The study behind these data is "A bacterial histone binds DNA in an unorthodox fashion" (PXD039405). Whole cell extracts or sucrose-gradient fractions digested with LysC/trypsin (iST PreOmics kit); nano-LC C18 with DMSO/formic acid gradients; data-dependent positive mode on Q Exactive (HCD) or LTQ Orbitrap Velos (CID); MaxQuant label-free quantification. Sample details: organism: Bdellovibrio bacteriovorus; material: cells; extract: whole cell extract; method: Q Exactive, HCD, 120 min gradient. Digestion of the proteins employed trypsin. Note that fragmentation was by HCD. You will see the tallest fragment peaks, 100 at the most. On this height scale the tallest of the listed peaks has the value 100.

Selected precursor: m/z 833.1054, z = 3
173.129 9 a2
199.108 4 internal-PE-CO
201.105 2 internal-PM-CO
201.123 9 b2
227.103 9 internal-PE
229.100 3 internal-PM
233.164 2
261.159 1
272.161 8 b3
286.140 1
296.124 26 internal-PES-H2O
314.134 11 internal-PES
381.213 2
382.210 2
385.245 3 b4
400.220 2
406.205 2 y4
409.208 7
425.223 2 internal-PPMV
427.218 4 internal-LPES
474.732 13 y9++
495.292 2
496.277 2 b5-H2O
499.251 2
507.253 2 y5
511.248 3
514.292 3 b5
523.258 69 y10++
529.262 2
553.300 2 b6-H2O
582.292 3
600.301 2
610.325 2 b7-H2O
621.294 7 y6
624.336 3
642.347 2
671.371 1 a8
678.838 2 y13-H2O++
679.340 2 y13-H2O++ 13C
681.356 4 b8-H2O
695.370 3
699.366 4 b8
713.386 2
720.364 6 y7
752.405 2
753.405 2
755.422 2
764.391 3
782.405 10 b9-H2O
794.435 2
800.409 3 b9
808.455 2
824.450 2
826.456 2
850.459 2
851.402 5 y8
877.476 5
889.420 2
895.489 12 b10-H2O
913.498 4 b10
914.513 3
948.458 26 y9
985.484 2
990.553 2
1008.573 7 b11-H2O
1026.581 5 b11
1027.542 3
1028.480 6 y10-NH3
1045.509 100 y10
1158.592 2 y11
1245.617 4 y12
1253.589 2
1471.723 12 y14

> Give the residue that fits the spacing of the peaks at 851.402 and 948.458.
Gap 97.056: proline (P), residue mass 97.053.

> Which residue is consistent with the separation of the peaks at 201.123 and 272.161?
The match is alanine (A): gap 71.038, residue mass 71.037.

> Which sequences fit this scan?
TVALEGGATILPESLPPMVNTSSGR
P(correct): 0.99
Next best: none

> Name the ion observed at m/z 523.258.
What appears at m/z 523.258 is y10++, namely the last 10 residues (PPMVNTSSGR), charge 2+.

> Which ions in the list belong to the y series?
y4, y5, y6, y7, y8, y9, y10, y11, y12 and y14.

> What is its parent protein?
Fis family transcriptional regulator (B9G79_11275, A0A1Z3N9I7, Bdellovibrio bacteriovorus), residues 370 to 394.

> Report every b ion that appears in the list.
b2, b3, b4, b5, b8, b9, b10 and b11.